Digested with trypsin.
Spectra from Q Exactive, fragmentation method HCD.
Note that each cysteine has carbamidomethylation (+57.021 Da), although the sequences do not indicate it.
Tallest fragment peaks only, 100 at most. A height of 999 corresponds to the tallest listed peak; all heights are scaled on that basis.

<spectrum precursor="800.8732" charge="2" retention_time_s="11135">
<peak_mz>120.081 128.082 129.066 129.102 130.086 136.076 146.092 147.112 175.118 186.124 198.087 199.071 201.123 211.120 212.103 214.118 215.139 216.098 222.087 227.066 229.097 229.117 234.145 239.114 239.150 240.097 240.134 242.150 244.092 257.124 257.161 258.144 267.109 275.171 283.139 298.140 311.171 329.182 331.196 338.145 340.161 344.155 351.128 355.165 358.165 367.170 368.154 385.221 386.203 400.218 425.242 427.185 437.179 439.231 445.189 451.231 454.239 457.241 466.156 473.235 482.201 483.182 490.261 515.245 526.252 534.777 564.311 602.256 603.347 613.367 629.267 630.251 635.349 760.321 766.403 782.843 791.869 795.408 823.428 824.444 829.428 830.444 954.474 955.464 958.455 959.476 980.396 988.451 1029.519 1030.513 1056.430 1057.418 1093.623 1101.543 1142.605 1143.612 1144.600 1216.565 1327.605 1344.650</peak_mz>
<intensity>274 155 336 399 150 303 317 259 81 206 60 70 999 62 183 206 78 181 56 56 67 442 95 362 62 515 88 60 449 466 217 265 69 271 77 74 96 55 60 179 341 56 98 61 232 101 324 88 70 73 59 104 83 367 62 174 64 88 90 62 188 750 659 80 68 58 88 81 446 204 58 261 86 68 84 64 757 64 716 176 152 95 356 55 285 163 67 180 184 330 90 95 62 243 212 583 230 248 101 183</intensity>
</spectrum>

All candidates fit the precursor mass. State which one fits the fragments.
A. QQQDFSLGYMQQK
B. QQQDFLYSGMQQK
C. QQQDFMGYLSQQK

C, that is, QQQDFMGYLSQQK.

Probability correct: 99%
Ions assigned:
120.081 immonium F
129.102 y1-H2O
130.086 y1-NH3
136.076 immonium Y
147.112 y1
198.087 internal-SQ-H2O
201.123 internal-LS
216.098 internal-SQ
239.114 b2-H2O
240.097 b2-NH3
244.092 internal-QD
257.124 b2
257.161 y2-H2O
258.144 y2-NH3
275.171 y2
311.171 internal-LSQ-H2O
329.182 internal-LSQ
344.155 internal-SQQ
367.170 b3-H2O
368.154 b3-NH3
385.221 y3-H2O
386.203 y3-NH3
457.241 internal-LSQQ
473.235 y4-NH3
482.201 b4-H2O
483.182 b4-NH3
490.261 y4
603.347 y5
629.267 b5-H2O
630.251 b5-NH3
766.403 y6
791.869 p-H2O++
823.428 y7
954.474 y8
980.396 b8-H2O
1101.543 y9
1216.565 y10
1327.605 y11-NH3